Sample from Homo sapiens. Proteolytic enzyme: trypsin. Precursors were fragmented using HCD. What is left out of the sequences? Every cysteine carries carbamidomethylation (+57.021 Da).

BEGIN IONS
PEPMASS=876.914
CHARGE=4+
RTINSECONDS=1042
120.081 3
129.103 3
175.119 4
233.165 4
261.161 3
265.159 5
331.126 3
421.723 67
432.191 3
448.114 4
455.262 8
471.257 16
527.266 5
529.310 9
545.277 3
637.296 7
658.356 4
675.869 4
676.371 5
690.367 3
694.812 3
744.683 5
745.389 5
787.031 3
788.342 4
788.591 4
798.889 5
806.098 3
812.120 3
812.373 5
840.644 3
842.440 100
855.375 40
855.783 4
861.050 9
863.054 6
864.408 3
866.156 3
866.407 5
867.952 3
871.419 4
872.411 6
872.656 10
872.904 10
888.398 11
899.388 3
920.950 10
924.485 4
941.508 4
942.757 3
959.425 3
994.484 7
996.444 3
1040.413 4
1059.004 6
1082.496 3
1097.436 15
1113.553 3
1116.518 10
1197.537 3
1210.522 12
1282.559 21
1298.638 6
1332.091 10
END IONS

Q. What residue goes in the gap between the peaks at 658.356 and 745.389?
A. Observed difference: 87.033. Matching residue: serine (S). Residue mass: 87.032.

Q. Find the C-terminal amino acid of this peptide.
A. Residue: arginine (R).

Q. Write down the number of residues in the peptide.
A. A total of 29 residues.

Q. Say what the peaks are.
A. 120.081 [imm. F], 175.119 [y1], 233.165 [a2], 261.161 [b2], 265.159 [y4^2], 421.723 [y7^2], 448.114 [internal DCGD], 471.257 [y8^2], 529.310 [y4], 637.296 [y11^2], 658.356 [y5], 694.812 [y12^2], 744.683 [b18^3], 745.389 [y6], 798.889 [b13^2], 842.440 [y7], 855.375 [b21^3], 861.050 [y22^3], 864.408 [b14^2], 872.411 [p-H2O^4], 872.656 [p-NH3^4], 872.904 [p-NH3^4 isotope], 888.398 [b22^3], 899.388 [y23^3], 920.950 [b15^2], 924.485 [b7], 941.508 [y8], 994.484 [b16^2], 996.444 [y25^3], 1059.004 [b17^2], 1113.553 [y10], 1116.518 [b18^2], 1282.559 [b21^2], 1332.091 [b22^2]

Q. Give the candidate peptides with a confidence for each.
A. FLEKYKDSAQRDDMIFEDCGDVPSEPKER, probability 99%

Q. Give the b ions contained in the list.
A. b2, b7, b13, b14, b15, b16, b17, b18, b21 and b22.